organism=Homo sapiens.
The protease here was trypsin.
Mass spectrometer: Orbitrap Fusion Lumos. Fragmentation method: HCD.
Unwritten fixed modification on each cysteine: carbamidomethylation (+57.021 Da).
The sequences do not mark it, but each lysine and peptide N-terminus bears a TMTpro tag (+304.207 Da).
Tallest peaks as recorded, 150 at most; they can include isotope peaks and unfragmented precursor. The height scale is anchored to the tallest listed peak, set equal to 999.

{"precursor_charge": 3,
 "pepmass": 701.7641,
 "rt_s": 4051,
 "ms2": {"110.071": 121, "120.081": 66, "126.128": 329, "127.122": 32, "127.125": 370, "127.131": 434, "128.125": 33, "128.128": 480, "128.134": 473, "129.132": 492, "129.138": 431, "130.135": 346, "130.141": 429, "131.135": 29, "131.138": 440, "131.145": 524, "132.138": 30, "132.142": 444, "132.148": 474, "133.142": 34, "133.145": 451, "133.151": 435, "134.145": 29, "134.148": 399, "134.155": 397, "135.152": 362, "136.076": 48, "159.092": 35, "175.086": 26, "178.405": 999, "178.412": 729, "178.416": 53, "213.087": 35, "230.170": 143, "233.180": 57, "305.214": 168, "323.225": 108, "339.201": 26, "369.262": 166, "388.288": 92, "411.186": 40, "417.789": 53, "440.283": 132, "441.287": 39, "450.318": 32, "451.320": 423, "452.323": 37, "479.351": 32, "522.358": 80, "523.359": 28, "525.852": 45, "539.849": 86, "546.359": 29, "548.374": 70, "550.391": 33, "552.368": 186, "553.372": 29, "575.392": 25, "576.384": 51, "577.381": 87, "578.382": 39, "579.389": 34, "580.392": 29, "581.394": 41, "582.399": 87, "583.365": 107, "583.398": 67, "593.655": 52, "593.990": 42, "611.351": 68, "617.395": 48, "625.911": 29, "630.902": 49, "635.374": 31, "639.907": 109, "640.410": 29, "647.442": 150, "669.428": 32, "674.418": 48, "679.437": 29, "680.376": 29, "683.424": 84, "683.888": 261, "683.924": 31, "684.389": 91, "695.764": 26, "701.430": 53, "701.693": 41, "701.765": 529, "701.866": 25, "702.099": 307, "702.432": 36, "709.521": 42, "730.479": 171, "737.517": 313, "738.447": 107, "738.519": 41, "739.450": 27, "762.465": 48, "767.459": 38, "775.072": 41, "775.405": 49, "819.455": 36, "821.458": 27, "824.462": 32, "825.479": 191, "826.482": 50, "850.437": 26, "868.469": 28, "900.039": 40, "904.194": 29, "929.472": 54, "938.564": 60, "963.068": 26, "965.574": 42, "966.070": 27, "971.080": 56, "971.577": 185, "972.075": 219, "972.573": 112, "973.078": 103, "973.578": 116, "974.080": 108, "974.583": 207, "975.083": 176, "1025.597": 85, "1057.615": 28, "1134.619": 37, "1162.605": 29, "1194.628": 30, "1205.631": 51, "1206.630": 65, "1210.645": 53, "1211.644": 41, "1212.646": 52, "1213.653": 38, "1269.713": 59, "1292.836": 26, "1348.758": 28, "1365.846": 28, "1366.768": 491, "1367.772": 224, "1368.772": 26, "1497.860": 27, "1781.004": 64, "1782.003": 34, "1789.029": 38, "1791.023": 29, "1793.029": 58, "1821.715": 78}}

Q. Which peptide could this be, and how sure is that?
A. {"KPPFSLSWTK": "secure, 99%"}

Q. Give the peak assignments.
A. 451.320 = y1; 552.368 = y2; 738.447 = y3; 825.479 = y4; 938.564 = y5; 1025.597 = y6; 1269.713 = y8; 1366.768 = y9; 683.888 = y9++; 737.517 = b1; 369.262 = b1++; 417.789 = b2++; 539.849 = b4++; 583.365 = b5++; 639.907 = b6++; 1365.846 = b7; 683.424 = b7++; 1348.758 = y9-H2O; 630.902 = b6-H2O++; 674.418 = b7-H2O++; 767.459 = b8-H2O++; 709.521 = a1; 695.764 = p-H2O+++; 701.765 = p+++; 120.081 = Imm-F; 159.092 = Imm-W; 305.214 = whole tag; 126.128 = reporter ion; 127.122 = reporter ion; 127.125 = reporter ion; 127.131 = reporter ion; 128.125 = reporter ion; 128.128 = reporter ion; 128.134 = reporter ion; 129.132 = reporter ion; 129.138 = reporter ion; 130.135 = reporter ion; 130.141 = reporter ion; 131.135 = reporter ion; 131.138 = reporter ion; 131.145 = reporter ion; 132.138 = reporter ion; 132.142 = reporter ion; 132.148 = reporter ion; 133.142 = reporter ion; 133.145 = reporter ion; 133.151 = reporter ion; 134.145 = reporter ion; 134.148 = reporter ion; 134.155 = reporter ion; 135.152 = reporter ion; 452.323 = y1 13C; 553.372 = y2 13C; 640.410 = b6++ 13C; 683.924 = b7++ 13C; 684.389 = y9++ 13C; 702.099 = p+++ 13C; 702.432 = p+++ 13C2; 738.519 = b1 13C; 739.450 = y3 13C; 826.482 = y4 13C; 1367.772 = y9 13C; 1368.772 = y9 13C2

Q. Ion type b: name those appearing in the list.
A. b1, b2, b4, b5, b6 and b7.

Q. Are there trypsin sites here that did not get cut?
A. No missed cleavages.

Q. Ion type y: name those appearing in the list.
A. y1, y2, y3, y4, y5, y6, y8 and y9.